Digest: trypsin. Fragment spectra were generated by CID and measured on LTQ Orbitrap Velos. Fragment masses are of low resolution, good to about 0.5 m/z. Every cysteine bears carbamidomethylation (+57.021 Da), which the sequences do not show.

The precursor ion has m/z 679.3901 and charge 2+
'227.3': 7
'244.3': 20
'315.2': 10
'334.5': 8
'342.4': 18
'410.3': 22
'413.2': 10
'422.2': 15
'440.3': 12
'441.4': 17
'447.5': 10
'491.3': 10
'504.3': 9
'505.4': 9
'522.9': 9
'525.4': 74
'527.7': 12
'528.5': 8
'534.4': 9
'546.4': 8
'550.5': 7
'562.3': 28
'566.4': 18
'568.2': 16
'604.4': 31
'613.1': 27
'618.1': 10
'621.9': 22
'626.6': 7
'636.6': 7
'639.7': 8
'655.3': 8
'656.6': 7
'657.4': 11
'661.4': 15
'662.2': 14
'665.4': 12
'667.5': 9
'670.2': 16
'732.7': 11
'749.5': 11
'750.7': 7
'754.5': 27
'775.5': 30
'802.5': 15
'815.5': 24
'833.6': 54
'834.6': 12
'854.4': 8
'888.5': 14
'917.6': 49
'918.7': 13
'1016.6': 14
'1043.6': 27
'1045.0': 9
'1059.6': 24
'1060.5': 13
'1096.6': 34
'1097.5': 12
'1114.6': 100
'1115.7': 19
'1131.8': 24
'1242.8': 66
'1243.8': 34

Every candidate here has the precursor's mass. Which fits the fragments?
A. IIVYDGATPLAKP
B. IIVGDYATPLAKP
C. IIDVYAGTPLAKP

The peptide is IIDVYAGTPLAKP (C). Count of matched b and y ions: 16 for A, 14 for B and 19 for C.

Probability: 99%
Identified fragments:
- b2, 227.3
- y2, 244.3
- y3, 315.2
- b3 or y7^2+, 342.4
- y4-H2O, 410.3
- b4, 441.4
- y5, 525.4
- y11^2+, 566.4
- b5, 604.4
- b12^2+, 621.9
- y6, 626.6
- b6-H2O, 657.4
- y8, 754.5
- b8-H2O, 815.5
- b8, 833.6
- b8 iso1, 834.6
- y9, 917.6
- y9 iso1, 918.7
- y10, 1016.6
- b10, 1043.6
- b11-H2O, 1096.6
- b11-H2O iso1, 1097.5
- b11, 1114.6
- b11 iso1, 1115.7
- y11, 1131.8
- b12, 1242.8
- b12 iso1, 1243.8